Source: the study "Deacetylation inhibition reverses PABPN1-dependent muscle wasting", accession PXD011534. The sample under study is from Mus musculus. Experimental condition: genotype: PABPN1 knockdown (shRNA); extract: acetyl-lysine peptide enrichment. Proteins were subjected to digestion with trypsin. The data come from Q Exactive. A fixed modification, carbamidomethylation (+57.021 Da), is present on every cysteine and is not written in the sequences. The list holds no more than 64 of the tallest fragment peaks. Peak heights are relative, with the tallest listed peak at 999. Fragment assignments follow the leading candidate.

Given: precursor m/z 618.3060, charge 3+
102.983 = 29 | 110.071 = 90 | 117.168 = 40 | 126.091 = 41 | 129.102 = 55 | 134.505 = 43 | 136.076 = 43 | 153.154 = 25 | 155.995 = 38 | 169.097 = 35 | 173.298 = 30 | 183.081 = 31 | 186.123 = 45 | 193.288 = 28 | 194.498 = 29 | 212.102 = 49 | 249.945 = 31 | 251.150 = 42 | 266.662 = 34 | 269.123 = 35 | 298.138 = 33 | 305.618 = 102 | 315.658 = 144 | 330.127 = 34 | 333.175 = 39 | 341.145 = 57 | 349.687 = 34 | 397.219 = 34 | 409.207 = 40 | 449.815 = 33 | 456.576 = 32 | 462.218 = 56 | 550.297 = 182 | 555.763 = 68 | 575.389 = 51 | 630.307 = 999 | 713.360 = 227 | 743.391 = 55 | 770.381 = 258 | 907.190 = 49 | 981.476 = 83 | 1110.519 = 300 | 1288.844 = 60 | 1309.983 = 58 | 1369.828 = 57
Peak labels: 110.071: imm(H) | 126.091: imm(K(ac)-NH3) | 129.102: y1-H2O | 136.076: imm(Y) | 169.097: internal PA | 186.123: y2-H2O | 212.102: internal PN | 251.150: b2 | 269.123: internal GPN | 298.138: internal PAE | 315.658: y6++ | 330.127: internal AEE | 333.175: y3 | 341.145: internal PNE | 462.218: y4 | 550.297: b4 | 555.763: b9++ | 630.307: y6 | 713.360: b5 | 743.391: y7 | 770.381: b6 | 981.476: b8 | 1110.519: b9
Call: HLEK(ac)YGPNELPAEEGK (0.99)
Formula: C82H125N21O28 | Calculated mass: 1851.9003 Da | Precursor mass error: -2.2 ppm | Share of listed intensity explained: 77% | Source protein: Sarcoplasmic/endoplasmic reticulum calcium ATPase 1 (Atp2a1, Q8R429) | Residues whose order the peaks leave open: H1-L2, E3-K4, P7-N8, P11-A12, E14-K16